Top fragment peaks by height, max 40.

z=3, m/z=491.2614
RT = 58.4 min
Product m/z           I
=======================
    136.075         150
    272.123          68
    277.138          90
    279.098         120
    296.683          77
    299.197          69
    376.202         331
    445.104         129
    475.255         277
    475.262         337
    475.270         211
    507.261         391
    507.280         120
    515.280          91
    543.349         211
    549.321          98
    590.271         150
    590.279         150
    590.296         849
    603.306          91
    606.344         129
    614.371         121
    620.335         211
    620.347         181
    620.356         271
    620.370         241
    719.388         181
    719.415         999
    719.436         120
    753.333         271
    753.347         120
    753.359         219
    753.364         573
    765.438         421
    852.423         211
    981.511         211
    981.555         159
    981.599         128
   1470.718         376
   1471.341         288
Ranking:
1. GAHGALIVYDVSNR: 0.90
Mods: none; Chemical formula: C64H102N20O20; Bonds covered: 5 of 13; Protein match: Member Ras oncogene family RAB18A (D915_005091, A0A4E0RC78); Residues: 83-96; Taxon: Fasciola hepatica; Measured neutral mass: 1470.762 Da
Assignments:
b_8 719.42
y_5 590.30
b_6 507.26
y_4 475.26
y_7 852.42
b_7 620.35
immonium Y 136.08
y_6 753.35

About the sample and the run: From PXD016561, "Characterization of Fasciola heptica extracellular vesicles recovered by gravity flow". The sample under study is from Fasciola hepatica. Experimental condition: material: extracellular vesicles from excretory-secretory products; time: adult stage, 5 h culture; extract: gravity flow dialysis isolation. Protease: trypsin.